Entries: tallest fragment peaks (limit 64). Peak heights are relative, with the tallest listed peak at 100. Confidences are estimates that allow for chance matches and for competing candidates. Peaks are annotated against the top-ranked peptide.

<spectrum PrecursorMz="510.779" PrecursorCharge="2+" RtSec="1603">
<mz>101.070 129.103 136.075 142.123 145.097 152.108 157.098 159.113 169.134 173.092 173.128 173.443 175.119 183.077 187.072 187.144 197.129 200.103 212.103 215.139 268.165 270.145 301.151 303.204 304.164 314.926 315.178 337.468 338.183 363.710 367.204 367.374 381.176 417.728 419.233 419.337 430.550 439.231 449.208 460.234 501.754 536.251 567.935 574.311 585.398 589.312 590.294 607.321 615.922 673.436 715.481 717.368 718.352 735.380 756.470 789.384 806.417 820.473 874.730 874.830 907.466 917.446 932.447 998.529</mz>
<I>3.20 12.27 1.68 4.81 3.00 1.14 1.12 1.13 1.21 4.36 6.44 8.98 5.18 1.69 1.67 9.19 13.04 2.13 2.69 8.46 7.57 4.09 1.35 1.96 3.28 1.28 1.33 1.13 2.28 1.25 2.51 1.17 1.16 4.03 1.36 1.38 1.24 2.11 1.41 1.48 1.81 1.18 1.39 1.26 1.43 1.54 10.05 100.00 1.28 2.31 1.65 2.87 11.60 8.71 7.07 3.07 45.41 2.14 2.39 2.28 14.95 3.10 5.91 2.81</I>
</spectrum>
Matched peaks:
y5 607.32
y7 806.42
y8 907.47
b2-H2O 197.13
y6-NH3 718.35
y5-NH3 590.29
a2 187.14
y6 735.38
b2 215.14
b3-H2O 268.17
y1 175.12
internal TA 173.09
internal PAT 270.15
y5^2 304.16
immonium Q 101.07
y7-NH3 789.38
internal TA-CO 145.10
y6-H2O 717.37
y2 338.18
internal AQ 200.10
y3 439.23
immonium Y 136.08
y5-H2O 589.31
internal TAQ 301.15
Assignment: LTAQPATYR (very strong)
Mods: none
Monoisotopic mass: 1019.5400 Da
Cleavages seen: 7 of 8
Protein: RNA-binding protein 14 (RBM14, Q96PK6)
Residues: 230-238
Species: Homo sapiens
Residues the ladder does not order: P5-A6

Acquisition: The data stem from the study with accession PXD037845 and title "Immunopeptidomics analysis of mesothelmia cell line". The sample was sourced from Homo sapiens. Enzyme: none (no digestion step). Acquisition was done on Orbitrap Fusion.